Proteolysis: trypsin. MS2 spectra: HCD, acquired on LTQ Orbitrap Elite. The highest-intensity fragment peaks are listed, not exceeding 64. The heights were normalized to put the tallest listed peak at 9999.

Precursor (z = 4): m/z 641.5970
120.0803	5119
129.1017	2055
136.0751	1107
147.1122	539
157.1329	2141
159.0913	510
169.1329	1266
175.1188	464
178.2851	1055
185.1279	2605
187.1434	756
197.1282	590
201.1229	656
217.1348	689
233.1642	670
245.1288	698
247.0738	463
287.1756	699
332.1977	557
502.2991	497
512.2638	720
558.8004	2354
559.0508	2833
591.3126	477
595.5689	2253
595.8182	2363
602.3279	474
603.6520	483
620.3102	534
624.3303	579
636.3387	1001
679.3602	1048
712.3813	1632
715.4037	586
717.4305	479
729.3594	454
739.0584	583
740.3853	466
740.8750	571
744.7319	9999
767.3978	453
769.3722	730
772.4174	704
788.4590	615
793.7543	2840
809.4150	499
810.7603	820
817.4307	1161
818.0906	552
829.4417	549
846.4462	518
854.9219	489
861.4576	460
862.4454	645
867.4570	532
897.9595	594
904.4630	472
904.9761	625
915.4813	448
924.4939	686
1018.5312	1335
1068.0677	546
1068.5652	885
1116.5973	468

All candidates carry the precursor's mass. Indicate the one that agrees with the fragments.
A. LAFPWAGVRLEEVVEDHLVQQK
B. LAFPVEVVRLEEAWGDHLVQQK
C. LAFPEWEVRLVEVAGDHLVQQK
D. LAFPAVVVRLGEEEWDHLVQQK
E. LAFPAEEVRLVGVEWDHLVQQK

B, peptide LAFPVEVVRLEEAWGDHLVQQK. The b and y ions that match come to 12 for A, 17 for B, 12 for C, 11 for D and 11 for E.

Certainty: very high
Fragment annotation:
  120.0803 immonium F
  129.1017 y1-H2O
  147.1122 y1
  157.1329 a2
  159.0913 immonium W
  169.1329 int. PV-CO
  185.1279 b2
  197.1282 int. PV
  217.1348 int. FP-CO
  245.1288 int. FP
  332.1977 b3
  502.2991 y4
  558.8004 y19++++
  559.0508 y19++++ iso1
  591.3126 y10++
  595.5689 y20++++
  595.8182 y20++++ iso1
  636.3387 y16+++
  679.3602 y17+++
  712.3813 y18+++
  744.7319 y19+++
  793.7543 y20+++
  817.4307 y21+++
  867.4570 y7
  897.9595 b16-NH3++
  904.4630 y15++
  924.4939 y8
  1018.5312 y17++
  1068.0677 y18++
  1068.5652 y18++ iso1
  1116.5973 y19++